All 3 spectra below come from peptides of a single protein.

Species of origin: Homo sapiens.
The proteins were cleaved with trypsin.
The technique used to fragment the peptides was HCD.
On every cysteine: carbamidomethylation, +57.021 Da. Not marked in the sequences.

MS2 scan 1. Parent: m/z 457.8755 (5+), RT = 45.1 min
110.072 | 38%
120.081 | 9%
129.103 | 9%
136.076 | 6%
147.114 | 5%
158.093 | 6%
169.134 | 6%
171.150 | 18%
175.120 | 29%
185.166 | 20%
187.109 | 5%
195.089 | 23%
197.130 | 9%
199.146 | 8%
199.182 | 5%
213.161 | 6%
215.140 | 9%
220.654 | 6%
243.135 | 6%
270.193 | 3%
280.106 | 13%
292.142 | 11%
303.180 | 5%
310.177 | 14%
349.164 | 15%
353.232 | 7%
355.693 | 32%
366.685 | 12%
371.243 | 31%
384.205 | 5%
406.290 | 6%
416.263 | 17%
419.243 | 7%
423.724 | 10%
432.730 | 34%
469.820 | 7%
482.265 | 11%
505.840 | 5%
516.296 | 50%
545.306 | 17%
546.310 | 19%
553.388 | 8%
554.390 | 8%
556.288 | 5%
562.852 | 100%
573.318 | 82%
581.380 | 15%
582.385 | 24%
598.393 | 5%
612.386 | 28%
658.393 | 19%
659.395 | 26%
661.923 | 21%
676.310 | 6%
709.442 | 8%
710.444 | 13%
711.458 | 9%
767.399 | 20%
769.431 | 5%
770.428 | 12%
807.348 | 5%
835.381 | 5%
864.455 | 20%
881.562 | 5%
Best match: SRKRVLVVADVVVPGHGPPFR (prob. 0.99)
Fragment assignments:
110.072 immonium H
120.081 immonium F
158.093 y1-NH3
169.134 VP-CO internal
171.150 VV-CO internal
175.120 y1
185.166 VL-CO internal
195.089 GH internal
197.130 VP internal
199.146 VV internal
213.161 VL internal
292.142 PGH internal
349.164 PGHG internal
355.693 y6^2+
384.205 y7^2+
419.243 y3
432.730 y8^2+
469.820 b8^2+
482.265 y9^2+
516.296 y4
556.288 y5-NH3
562.852 b10^2+
573.318 y5
612.386 b11^2+
661.923 b12^2+
711.458 b13^2+
767.399 y7
864.455 y8

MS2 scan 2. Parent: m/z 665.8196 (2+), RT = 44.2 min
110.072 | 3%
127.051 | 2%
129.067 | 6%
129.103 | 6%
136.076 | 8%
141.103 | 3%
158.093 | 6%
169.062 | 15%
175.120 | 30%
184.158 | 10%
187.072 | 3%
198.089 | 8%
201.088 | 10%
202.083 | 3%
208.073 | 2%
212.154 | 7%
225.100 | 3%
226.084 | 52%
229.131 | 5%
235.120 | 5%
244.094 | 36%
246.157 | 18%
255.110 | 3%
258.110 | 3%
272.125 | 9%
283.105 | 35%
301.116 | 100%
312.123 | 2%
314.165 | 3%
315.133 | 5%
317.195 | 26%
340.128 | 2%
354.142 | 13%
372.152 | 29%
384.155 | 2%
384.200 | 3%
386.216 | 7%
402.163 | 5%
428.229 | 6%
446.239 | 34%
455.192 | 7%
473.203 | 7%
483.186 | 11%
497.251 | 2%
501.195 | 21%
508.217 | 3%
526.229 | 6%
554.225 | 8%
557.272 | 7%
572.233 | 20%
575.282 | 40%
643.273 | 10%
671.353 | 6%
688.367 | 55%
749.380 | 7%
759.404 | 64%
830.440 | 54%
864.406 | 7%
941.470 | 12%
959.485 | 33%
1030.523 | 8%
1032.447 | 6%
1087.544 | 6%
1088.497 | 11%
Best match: (ac)-GSGGAEAALEEAAR (prob. 0.99)
Fragment assignments:
129.067 GA internal
158.093 y1-NH3
169.062 b2-H2O
175.120 y1
187.072 b2
201.088 AE internal
202.083 SGG internal
226.084 b3-H2O
229.131 y2-NH3
244.094 b3
246.157 y2
258.110 GAE internal
272.125 AEA internal
283.105 b4-H2O
301.116 b4
315.133 GGAE internal
317.195 y3
354.142 b5-H2O
372.152 b5
428.229 y4-H2O
446.239 y4
473.203 a6
483.186 b6-H2O
501.195 b6
554.225 b7-H2O
557.272 y5-H2O
572.233 b7
575.282 y5
643.273 b8
688.367 y6
759.404 y7
830.440 y8
941.470 y9-H2O
959.485 y9
1030.523 y10
1087.544 y11

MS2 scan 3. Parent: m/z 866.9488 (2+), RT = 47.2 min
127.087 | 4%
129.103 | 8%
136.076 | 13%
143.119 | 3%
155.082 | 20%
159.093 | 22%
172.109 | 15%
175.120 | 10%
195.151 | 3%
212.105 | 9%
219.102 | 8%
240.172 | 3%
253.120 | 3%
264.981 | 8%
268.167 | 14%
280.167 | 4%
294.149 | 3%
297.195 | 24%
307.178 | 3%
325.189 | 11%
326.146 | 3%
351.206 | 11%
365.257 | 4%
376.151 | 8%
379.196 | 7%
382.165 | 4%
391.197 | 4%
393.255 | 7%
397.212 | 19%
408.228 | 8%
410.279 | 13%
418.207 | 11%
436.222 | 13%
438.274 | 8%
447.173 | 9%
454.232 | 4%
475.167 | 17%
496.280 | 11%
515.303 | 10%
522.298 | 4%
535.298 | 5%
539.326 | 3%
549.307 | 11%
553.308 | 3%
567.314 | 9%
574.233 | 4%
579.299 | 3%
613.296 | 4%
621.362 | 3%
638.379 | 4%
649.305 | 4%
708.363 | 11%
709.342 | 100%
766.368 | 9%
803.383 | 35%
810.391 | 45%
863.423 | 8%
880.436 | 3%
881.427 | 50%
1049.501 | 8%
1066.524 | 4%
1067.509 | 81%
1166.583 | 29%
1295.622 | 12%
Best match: LGPGLEVWATPGHGGQ(deam)R (prob. 0.99)
Fragment assignments:
127.087 GP-CO internal
143.119 a2
155.082 GP internal
159.093 immonium W
175.120 y1
212.105 GPG internal
240.172 a3
268.167 b3
297.195 a4
307.178 b4-H2O
325.189 b4
397.212 PGLE internal
410.279 a5
418.207 y4
438.274 b5
496.280 PGLEV internal
539.326 a6
549.307 b6-H2O
567.314 b6
709.342 y7
810.391 y8
863.423 y9-H2O
881.427 y9
1049.501 y10-H2O
1067.509 y10
1166.583 y11
1295.622 y12

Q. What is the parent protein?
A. Metallo-beta-lactamase domain-containing protein 1 (MBLAC1, A4D2B0).

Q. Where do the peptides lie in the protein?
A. GSGGAEAALEEAAR (64-77), LGPGLEVWATPGHGGQR (157-173), SRKRVLVVADVVVPGHGPPFR (216-236).

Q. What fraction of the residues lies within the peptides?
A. 20%, that is 52 of 266 residues.